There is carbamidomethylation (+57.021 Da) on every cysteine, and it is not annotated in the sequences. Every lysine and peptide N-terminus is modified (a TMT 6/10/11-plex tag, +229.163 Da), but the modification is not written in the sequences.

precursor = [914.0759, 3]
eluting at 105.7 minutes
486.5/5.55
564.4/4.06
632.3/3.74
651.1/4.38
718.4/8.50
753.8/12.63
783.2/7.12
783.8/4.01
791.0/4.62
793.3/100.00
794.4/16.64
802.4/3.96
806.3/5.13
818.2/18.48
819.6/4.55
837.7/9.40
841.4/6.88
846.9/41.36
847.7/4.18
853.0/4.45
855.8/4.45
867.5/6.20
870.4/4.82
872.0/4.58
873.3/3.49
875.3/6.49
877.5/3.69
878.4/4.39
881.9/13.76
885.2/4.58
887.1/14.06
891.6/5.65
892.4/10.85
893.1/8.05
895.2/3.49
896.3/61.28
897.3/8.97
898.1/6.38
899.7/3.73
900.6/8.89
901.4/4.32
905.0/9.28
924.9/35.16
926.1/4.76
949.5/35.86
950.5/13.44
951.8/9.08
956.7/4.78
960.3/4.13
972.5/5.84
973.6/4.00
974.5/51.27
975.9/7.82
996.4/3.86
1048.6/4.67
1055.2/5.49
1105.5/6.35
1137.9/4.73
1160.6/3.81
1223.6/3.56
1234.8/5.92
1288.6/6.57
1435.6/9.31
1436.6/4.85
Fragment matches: 793.3 is y6, 892.4 is y7 +V, 949.5 is y8 +G, 1048.6 is y9 +V, 1105.5 is y10 +G, 878.4 is y16++, 870.4 is b5, 1435.6 is b10, 753.8 is b11++ +A, 818.2 is b12++ +E, 846.9 is b13++ +G, 896.3 is b14++ +V, 924.9 is b15++ +G, 974.5 is b16++ +V, 837.7 is b13-H2O++, 794.4 is y6 13C, 950.5 is y8 13C, 1436.6 is b10 13C
Top hit: TECYSDSTDFAEGVGVPM[Oxidation]CTIR, probability 0.99
Chemical formula: C111[13C]4H179N28[15N]O42S3 | Calculated monoisotopic mass: 2739.2029 Da | Matched intensity: 62% | Bonds covered: 9 of 21 | Protein match: Ubiquitin-activating enzyme E1 1 (PAPYR_214, A0ABQ8UWM5) | Taxon: Paratrimastix pyriformis | Precursor neutral mass: 2739.206 Da | Residues whose order the peaks leave open: T1-S5, S7-F10, P17-R22

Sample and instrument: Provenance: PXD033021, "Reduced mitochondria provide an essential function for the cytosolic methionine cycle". The specimen is from Paratrimastix pyriformis. Sample details: material: cells; tmt channels: differential centrifugation subcellular fractions (LOPIT). Proteolysis: trypsin. Data were collected with CID fragmentation on Orbitrap Fusion. Expect fragment mass errors of up to 0.5 m/z.